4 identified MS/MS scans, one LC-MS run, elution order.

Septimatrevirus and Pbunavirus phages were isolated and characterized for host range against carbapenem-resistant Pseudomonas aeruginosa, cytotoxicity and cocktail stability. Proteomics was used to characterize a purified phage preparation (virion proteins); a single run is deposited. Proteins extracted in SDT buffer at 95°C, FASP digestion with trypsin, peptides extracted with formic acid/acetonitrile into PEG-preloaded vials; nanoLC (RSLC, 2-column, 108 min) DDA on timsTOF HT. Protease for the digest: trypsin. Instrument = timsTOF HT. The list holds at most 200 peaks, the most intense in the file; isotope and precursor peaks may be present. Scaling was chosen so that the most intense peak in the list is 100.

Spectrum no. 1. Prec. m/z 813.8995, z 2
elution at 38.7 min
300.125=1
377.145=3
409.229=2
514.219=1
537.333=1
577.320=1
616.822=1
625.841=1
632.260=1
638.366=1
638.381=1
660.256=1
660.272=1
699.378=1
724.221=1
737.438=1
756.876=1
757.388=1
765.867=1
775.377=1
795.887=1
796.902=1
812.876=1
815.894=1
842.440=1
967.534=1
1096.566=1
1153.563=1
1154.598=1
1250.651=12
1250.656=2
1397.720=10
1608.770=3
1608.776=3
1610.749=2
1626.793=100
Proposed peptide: NDFPGETEVTKPHR
Confidence: probable, 90%
Alternative assignments: none found
PTMs: none
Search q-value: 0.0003
Precursor neutral mass: 1625.784 Da
Matched peaks: y3 409.229, y5 638.381, y6 737.438, y8 967.534, y9 1096.566, y11 1250.651, y12 1397.720, y13^2+ 756.876, b3 377.145, y11-H2O^2+ 616.822, prec 1626.793

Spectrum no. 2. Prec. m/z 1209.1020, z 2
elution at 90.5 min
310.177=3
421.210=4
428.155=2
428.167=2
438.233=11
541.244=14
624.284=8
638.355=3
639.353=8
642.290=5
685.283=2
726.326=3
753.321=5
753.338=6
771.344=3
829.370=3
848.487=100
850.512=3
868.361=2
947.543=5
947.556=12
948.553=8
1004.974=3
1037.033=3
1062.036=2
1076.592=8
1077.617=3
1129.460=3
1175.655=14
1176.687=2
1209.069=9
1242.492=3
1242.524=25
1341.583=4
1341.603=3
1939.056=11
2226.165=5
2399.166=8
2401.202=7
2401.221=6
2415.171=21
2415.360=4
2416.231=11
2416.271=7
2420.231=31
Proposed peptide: (pyro)-QGQMLTEDENIVEVPLTVQYK
Confidence: confident, 99%
Alternative assignments: none found
PTMs: cyclisation to pyroglutamate on the N-terminus
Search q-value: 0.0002
Precursor neutral mass: 2416.189 Da
Matched peaks: y2 310.177, y3 438.233, y5 638.355, y7 848.487, y8 947.556, y9 1076.592, y10 1175.655, b4 428.155, b5 541.244, b6 642.290, b7 771.344, b10 1129.460, b11 1242.524, b12 1341.603, y3-NH3 421.210, b6-H2O 624.284, b7-H2O 753.321, b8-H2O 868.361, y8 isotope 948.553

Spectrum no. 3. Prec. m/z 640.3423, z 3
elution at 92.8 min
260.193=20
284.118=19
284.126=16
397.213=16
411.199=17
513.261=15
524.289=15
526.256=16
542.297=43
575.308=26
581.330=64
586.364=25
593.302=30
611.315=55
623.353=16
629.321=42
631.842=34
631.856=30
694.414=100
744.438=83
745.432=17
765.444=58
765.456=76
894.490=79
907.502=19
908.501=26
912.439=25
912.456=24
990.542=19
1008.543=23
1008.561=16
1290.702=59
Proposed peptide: QAAGTLSPADLEALSAYLK
Confidence: probable, 90%
Alternative assignments: none found
PTMs: none
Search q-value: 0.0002
Precursor neutral mass: 1918.005 Da
Matched peaks: y2 260.193, y5 581.330, y6 694.414, y7 765.456, y8 894.490, y12 1290.702, b6 542.297, b7 629.321, b10 912.439, y9-NH3 990.542, b5-H2O 411.199, b6-H2O 524.289, b7-H2O 611.315, int(PAD) 284.126

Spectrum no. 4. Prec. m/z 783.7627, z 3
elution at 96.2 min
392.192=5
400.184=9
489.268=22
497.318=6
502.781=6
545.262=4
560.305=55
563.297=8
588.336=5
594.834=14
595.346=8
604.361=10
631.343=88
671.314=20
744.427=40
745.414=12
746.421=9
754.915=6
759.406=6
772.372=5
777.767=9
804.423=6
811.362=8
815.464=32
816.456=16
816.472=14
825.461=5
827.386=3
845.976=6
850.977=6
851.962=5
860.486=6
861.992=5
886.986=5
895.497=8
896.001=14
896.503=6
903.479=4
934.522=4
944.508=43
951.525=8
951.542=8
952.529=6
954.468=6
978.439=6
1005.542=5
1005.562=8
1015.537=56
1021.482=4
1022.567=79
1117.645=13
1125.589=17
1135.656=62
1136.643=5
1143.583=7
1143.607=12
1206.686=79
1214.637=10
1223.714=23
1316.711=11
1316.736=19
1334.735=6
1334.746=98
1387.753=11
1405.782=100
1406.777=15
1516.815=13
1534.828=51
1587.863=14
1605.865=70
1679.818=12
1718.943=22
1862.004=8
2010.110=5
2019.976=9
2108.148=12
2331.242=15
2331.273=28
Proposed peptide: QIVRPLDEALAQAEAIAAGDLGK
Confidence: confident, 99%
Alternative assignments: none found
PTMs: none
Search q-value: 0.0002
Precursor neutral mass: 2348.266 Da
Matched peaks: y5 489.268, y6 560.305, y7 631.343, y8 744.427, y9 815.464, y10 944.508, y11 1015.537, y12 1143.607, y13 1214.637, y21 2108.148, b4 497.318, b8 951.525, b9 1022.567, b10 1135.656, b11 1206.686, b12 1334.746, b13 1405.782, b14 1534.828, b15 1605.865, b16 1718.943, b17^2+ 895.497, y12-H2O 1125.589, y12-H2O^2+ 563.297, b9-NH3 1005.542, b9-H2O^2+ 502.781, b10-H2O 1117.645, b12-H2O 1316.736, b14-H2O 1516.815, b14-NH3^2+ 759.406, b15-H2O 1587.863, b16-H2O^2+ 850.977, b17-NH3^2+ 886.986, prec-H2O^3+ 777.767, int(AQAE) 400.184, y9 isotope 816.472, b17^2+ isotope 896.001, b17^2+ 2nd isotope 896.503, b8 isotope 952.529, b13 isotope 1406.777